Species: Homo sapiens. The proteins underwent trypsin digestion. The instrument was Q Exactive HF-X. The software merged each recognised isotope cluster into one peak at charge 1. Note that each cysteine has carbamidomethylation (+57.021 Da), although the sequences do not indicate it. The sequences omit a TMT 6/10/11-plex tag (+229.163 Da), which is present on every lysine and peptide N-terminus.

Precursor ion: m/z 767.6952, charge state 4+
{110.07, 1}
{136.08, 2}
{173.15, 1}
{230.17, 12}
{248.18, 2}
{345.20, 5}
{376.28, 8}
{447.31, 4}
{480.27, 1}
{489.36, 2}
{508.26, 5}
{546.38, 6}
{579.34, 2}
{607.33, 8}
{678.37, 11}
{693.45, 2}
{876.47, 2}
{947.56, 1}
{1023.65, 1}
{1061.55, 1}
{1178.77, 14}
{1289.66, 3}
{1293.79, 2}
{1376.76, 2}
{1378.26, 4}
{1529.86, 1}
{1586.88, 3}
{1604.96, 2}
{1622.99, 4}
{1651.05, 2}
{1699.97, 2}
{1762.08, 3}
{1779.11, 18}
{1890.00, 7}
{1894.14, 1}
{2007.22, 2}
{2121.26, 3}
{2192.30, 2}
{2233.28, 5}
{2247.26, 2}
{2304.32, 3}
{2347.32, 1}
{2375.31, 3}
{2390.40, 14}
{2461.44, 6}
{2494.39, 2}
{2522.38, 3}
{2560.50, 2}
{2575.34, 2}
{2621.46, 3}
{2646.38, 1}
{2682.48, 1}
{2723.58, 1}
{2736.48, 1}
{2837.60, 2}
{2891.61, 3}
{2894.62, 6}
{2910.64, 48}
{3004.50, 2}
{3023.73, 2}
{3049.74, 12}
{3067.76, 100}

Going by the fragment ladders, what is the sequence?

Since the precursor at m/z 767.6952 has charge 4+, its neutral mass is 3066.752 Da.

y ions, from the C-terminus, starting at water plus a proton (19.018):
y1 376.28: +357.26 = K(+229.16)
y2 447.31: +71.03 = A
y3 546.38: +99.07 = V
y4 693.45: +147.07 = F
y6 1178.77: +485.32 = a mass that would fit K(+229.16) + Q
y7 1293.79: +115.02 = D
y8 1651.05: +357.26 = K(+229.16)
y9 1779.11: +128.06 = Q
y10 1894.14: +115.03 = D
y11 2007.22: +113.08 = L/I
y12 2121.26: +114.04 = N
y13 2192.30: +71.04 = A
y15 2390.40: +198.10 = a mass that would fit P + T
y16 2461.44: +71.04 = A
y17 2560.50: +99.06 = V
y18 2723.58: +163.08 = Y
From the last y ion to the intact peptide (MH+): 344.18 = D with the terminal +229.16

From the N-terminus, the b series, with one proton (1.007) as its origin:
b1 345.20: +344.19 = D with the terminal +229.16
b2 508.26: +163.06 = Y
b3 607.33: +99.07 = V
b4 678.37: +71.04 = A
b6 876.47: +198.10 = a mass that would fit P + T
b8 1061.55: +185.08 = a mass that would fit A + N, or G + Q
b10 1289.66: +228.11 = a mass that would fit D + L/I, or E + V, or M + P
b 1890.00: +600.34 = residues left unassigned
b 2247.26: +357.26 = K(+229.16)
b 2375.31: +128.05 = Q
b 2522.38: +147.07 = F
b 2621.46: +99.08 = V
Delta (MH+ - H2O - last b): 428.29 = a mass that would fit A + K(+229.16)

That gives DYVA<gap 198.10>ANLDQKDKQFVAK; these steps do not settle the rest. Mass does not tell L from I, so L stands for either.

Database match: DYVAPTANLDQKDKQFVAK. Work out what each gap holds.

- PT: calculated 198.100, observed 198.10
The peptide's calculated mass is 3066.753 Da.

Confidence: secure, 99%
Peaks accounted for:
376.28 y1
447.31 y2
546.38 y3
693.45 y4
1178.77 y6
1293.79 y7
1651.05 y8
1779.11 y9
1894.14 y10
2007.22 y11
2121.26 y12
2192.30 y13
2390.40 y15
2461.44 y16
2560.50 y17
2723.58 y18
345.20 b1
508.26 b2
607.33 b3
678.37 b4
876.47 b6
1061.55 b8
1289.66 b10
1890.00 b13
2247.26 b14
2375.31 b15
2522.38 b16
2621.46 b17
1762.08 y9-NH3
480.27 a2
579.34 a3
2347.32 a15
2494.39 a16
3067.76 parent
136.08 Imm-Y
230.17 cleaved tag